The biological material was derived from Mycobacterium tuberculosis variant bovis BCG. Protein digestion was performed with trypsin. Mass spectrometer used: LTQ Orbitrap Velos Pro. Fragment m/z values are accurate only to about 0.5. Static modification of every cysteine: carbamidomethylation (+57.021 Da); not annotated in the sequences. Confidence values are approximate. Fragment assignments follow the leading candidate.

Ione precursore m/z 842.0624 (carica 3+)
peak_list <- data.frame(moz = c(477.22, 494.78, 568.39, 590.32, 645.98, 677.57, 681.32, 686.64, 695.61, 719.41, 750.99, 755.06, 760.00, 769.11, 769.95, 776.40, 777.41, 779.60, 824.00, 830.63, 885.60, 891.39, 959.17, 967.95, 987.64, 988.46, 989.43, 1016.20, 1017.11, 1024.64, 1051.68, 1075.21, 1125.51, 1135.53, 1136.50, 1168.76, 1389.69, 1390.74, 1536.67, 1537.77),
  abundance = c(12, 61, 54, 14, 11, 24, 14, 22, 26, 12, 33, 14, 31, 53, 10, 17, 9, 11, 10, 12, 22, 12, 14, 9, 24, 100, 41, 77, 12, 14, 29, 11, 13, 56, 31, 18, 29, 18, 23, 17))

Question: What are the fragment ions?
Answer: 477.22 (y5+); 590.32 (y6+); 719.41 (y7+); 776.40 (y8+); 891.39 (y9+); 988.46 (y10+); 494.78 (y10++); 1135.53 (y11+); 568.39 (y11++); 885.60 (y16++); 987.64 (y18++); 1016.20 (y19++); 1051.68 (y20++); 1125.51 (y21++); 1168.76 (y22++); 779.60 (y22+++); 645.98 (b12++); 1389.69 (b13+); 1536.67 (b14+); 769.11 (b14++); 967.95 (b18++); 1024.64 (b19++); 1075.21 (b20++); 760.00 (b14-H2O++); 959.17 (y17++ or b18-H2O++); 989.43 (y10+ iso1); 1136.50 (y11+ iso1); 1390.74 (b13+ iso1); 1537.77 (b14+ iso1)

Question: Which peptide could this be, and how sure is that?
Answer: STSFAGGFTDRYVFPDGELTGSGR [confident, 99%]

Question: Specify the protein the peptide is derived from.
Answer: Probable fatty acid methyltransferase Rv3720 (Rv3720, O69687), residues 310 to 333.